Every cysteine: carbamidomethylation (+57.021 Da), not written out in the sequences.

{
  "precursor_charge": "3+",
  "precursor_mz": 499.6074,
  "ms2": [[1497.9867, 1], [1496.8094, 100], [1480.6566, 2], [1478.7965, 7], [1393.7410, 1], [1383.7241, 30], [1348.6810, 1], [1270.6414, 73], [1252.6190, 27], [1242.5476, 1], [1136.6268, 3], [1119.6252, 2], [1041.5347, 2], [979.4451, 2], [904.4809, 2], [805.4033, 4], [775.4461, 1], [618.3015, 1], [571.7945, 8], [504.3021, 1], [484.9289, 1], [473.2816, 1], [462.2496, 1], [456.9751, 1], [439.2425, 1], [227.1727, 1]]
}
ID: LLQTHVTK(hib)EGER (90%)
Modified residues: hydroxyisobutyrylation on K8 | Elemental formula: C64H109N19O22 | Matched intensity: 91% | Backbone bonds with an ion: 8 of 11 | Species: Mus musculus | Measured neutral mass: 1495.800 Da | Stretches of unproven order: T7-K8, G10-R12
Fragment assignments: b2 (227.1727) | b8++ (504.3021) | y9++ (571.7945) | b7-H2O (775.4461) | y6 (805.4033) | y7 (904.4809) | y8 (1041.5347) | b9-NH3 (1119.6252) | b9 (1136.6268) | y10-H2O (1252.6190) | y10 (1270.6414) | y11 (1383.7241) | p (1496.8094)

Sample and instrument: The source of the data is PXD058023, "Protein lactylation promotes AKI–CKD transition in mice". Species of origin: Mus musculus. Experimental condition: material: kidney. Protease for the digest: trypsin. The peptides were measured on timsTOF Pro. Processing: isotope clusters collapsed and converted to charge 1; other peaks left as measured.